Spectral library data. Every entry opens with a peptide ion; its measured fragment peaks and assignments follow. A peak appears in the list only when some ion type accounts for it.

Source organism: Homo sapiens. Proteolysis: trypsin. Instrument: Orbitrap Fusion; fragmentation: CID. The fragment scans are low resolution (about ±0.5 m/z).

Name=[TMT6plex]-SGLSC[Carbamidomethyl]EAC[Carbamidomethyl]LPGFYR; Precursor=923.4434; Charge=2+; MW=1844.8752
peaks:
	459.2 15 a3
	487.3 19 b3
	622.3 22 y5-NH3
	639.3 79 y5
	752.4 20 y6
	835.4 18 a6
	863.4 45 b6
	912.3 37 y7
	914.5 48 precursor-H2O^2+
	934.4 26 b7
	983.4 81 y8
	1066.4 14 a8
	1094.5 68 b8
	1179.5 15 a9
	1207.5 100 b9
	1272.5 26 y10
	1359.5 50 y11
	1529.6 24 y13
	1671.7 14 b13
//
Match probability: 99%

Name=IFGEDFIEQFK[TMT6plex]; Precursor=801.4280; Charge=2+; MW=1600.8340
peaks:
	376.2 85 y1
	377.2 16 y1 iso1
	523.3 73 y2
	562.3 20 b5
	651.4 56 y3
	652.4 30 y3 iso1
	709.3 25 b6
	745.4 18 y10^2+
	780.4 100 y4
	822.3 24 b7
	893.5 38 y5
	951.4 16 b8
	1040.6 15 y6
	1079.4 20 b9
//
Match probability: 99%